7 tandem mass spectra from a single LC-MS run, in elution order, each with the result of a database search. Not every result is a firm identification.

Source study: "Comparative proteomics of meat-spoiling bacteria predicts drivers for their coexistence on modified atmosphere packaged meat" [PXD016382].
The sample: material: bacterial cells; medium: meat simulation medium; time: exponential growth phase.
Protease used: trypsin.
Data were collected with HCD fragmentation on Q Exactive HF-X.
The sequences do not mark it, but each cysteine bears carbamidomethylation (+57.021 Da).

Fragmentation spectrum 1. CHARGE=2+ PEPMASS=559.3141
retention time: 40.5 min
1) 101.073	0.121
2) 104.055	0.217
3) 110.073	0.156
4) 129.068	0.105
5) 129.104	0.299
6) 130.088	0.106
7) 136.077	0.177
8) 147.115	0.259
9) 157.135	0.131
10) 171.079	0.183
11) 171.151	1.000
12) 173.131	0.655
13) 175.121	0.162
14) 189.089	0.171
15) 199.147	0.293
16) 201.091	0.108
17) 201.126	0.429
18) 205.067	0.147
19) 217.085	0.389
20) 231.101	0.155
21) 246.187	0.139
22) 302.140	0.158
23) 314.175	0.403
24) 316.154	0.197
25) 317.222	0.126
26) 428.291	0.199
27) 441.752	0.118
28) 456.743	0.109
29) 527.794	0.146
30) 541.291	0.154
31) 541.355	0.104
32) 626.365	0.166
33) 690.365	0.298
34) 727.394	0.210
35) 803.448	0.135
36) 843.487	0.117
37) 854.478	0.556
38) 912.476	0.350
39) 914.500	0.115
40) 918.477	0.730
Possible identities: {"VVDIDM(ox)PIAK at M+1": 0.65}
Precursor neutral mass: 1116.614 Da (M+1 peak)
Explained peaks: a2+ 171.151; y8+ 918.477; y8-CH4SO+ 854.478; y2-NH3+ 201.126; b3+ 314.175; y1-H2O+ 129.104; y6+ 690.365; b2+ 199.147; y1+ 147.115; Imm-M 104.055; y4+ 428.291; y7+ 803.448; y1-NH3+ 130.088

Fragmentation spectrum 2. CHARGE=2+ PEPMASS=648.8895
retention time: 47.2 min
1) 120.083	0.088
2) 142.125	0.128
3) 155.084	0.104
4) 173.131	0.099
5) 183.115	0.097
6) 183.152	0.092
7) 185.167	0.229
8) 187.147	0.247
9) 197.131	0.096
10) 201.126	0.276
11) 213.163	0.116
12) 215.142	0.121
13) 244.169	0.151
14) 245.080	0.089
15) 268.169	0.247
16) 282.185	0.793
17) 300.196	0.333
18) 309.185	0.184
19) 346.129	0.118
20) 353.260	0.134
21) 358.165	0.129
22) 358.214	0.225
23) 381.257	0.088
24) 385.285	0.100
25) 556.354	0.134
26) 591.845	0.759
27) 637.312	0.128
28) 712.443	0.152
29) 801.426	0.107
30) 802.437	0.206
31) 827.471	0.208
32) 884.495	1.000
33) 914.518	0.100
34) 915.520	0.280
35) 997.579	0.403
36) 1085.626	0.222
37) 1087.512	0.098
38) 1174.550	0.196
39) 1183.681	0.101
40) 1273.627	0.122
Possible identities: {"ISVIGN(deam)GVVVNPK": 0.99}
Theoretical neutral mass: 1295.7449 Da
Precursor mass error: +15.1 ppm
Intensity explained: 51%
Backbone bonds with an ion: 9 of 12
Precursor neutral mass: 1295.764 Da
Explained peaks: y9+ 884.495; b3-H2O+ 282.185; y10+ 997.579; b3+ 300.196; b2+ 201.126; int. VI-CO 185.167; y3+ 358.214; y8+ 827.471; y7+ 712.443; y2+ 244.169; y5+ 556.354; int. VI 213.163; y12+ 1183.681; a2+ 173.131; b2-H2O+ 183.115

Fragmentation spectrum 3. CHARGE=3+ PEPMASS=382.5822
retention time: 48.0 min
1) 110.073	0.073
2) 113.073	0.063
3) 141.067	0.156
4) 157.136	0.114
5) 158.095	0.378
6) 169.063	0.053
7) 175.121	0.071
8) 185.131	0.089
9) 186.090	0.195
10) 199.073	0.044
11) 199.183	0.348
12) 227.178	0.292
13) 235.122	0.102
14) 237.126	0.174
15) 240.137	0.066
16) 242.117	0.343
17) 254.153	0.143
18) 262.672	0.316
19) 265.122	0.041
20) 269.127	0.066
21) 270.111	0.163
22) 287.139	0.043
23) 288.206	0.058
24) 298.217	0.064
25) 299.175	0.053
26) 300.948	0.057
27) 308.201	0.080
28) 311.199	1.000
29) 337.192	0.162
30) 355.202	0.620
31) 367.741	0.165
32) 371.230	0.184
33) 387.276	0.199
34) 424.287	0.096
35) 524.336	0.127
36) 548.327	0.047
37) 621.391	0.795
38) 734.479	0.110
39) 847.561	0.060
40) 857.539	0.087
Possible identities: {"NAILLPHVIR": 0.99}
Theoretical neutral mass: 1144.7081 Da
Precursor mass error: +14.6 ppm
Intensity explained: 68%
Backbone bonds with an ion: 8 of 9
Precursor neutral mass: 1144.725 Da
Explained peaks: y5++ 311.199; y5+ 621.391; a2+ 158.095; int. IL-CO 199.183; y4++ 262.672; int. IL 227.178; y3+ 387.276; b2+ 186.090; b7-H2O++ 371.230; y6++ 367.741; y4+ 524.336; int. AI-CO 157.136; y6+ 734.479; int. PH 235.122; y7++ 424.287; int. AI 185.131; Imm-H 110.073; y1+ 175.121; int. AIL 298.217; y7+ 847.561; y2+ 288.206; b3+ 299.175; b2-NH3+ 169.063

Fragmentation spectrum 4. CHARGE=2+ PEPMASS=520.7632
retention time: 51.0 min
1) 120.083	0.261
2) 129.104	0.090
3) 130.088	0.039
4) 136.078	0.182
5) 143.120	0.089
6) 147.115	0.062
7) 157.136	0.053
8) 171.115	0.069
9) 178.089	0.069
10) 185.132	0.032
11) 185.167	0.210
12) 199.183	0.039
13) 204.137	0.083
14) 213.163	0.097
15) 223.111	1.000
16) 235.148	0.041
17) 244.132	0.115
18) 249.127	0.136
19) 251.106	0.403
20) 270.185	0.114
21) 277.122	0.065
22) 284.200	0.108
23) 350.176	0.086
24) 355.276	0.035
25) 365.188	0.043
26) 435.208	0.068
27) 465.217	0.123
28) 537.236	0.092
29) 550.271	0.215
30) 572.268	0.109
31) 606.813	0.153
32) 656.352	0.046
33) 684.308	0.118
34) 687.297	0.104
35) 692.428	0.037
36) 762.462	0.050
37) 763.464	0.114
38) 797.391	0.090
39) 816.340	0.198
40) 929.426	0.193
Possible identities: {"SGVLFGDW(diox)K": 0.75}
Precursor neutral mass: 1039.512 Da
Explained peaks: Imm-F 120.083; y5+ 684.308; b3+ 244.132; y4+ 537.236; y6+ 797.391; y1-H2O+ 129.104; y1+ 147.115; y2+ 365.188; y1-NH3+ 130.088

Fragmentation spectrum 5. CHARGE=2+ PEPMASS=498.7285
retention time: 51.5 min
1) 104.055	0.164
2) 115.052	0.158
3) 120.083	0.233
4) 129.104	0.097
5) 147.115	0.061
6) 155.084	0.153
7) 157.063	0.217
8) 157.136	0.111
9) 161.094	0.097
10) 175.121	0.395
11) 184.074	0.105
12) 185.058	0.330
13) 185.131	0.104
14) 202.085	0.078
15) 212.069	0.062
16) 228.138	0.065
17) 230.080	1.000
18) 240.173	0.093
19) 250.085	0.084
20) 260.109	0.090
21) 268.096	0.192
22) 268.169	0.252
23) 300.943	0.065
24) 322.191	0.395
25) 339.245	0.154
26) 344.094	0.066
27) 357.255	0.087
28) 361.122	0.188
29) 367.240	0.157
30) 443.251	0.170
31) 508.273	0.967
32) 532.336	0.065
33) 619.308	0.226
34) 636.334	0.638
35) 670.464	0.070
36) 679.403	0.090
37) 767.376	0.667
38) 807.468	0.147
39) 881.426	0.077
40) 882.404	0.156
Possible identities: {"NN(deam)MQWFR": 0.70, "N(deam)NMQWFR": 0.25}
Positional isomers that this scan does not fully resolve.
Precursor neutral mass: 995.442 Da
Explained peaks (first sequence): b2+ 230.080; y3+ 508.273; y5+ 767.376; y4+ 636.334; y1+ 175.121; y2+ 322.191; Imm-F 120.083; y4-NH3+ 619.308; b3+ 361.122; Imm-M 104.055; y6+ 882.404; int. MQ 260.109; a2+ 202.085; b3-NH3+ 344.094; b2-H2O+ 212.069

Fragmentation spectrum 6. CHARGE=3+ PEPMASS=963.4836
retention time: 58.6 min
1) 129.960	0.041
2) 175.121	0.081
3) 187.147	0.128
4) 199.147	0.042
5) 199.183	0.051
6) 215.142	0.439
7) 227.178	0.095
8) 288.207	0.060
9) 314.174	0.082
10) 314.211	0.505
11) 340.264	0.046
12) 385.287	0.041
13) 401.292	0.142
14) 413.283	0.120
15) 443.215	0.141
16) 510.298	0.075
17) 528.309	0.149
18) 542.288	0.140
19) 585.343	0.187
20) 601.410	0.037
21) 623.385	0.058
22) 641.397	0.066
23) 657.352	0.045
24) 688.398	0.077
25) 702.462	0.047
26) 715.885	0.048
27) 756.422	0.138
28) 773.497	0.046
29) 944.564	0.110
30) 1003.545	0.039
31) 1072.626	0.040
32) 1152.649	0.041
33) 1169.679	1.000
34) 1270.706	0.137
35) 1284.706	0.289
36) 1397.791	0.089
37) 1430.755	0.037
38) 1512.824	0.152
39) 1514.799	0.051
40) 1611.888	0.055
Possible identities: {"AQSFSHETSFYTAPGFADEIIHLYR at M+1": 0.25}
Precursor neutral mass: 2887.429 Da (M+1 peak)
Explained peaks: y1+ 175.121; y12++ 715.885; y12+ 1430.755

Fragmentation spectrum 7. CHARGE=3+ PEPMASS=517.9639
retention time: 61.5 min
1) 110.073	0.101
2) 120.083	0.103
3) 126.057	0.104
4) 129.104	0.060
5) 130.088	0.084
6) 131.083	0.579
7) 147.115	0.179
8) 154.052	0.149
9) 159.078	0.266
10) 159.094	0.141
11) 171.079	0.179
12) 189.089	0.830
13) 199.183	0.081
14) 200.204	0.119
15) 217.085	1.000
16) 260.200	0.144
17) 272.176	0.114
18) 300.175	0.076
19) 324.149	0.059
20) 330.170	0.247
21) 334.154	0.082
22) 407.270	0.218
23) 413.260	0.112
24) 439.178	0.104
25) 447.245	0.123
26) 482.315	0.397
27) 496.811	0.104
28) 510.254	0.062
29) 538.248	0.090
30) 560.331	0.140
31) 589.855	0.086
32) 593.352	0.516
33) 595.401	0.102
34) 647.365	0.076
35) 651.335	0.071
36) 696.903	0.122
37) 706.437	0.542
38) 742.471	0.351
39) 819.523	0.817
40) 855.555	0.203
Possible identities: {"SAVDWHIFLPIPR at M+1": 0.99}
Theoretical neutral mass: 1549.8405 Da
Intensity explained: 33%
Backbone bonds with an ion: 9 of 12
Precursor neutral mass: 1550.870 Da (M+1 peak)
Explained peaks: a2+ 131.083; y4+ 482.315; y6+ 742.471; b2+ 159.078; y7+ 855.555; Imm-W 159.094; y11++ 696.903; y2+ 272.176; y8++ 496.811; int. DWH 439.178; Imm-F 120.083; y5+ 595.401; Imm-H 110.073; int. VDWH 538.248; y9++ 589.855; y10++ 647.365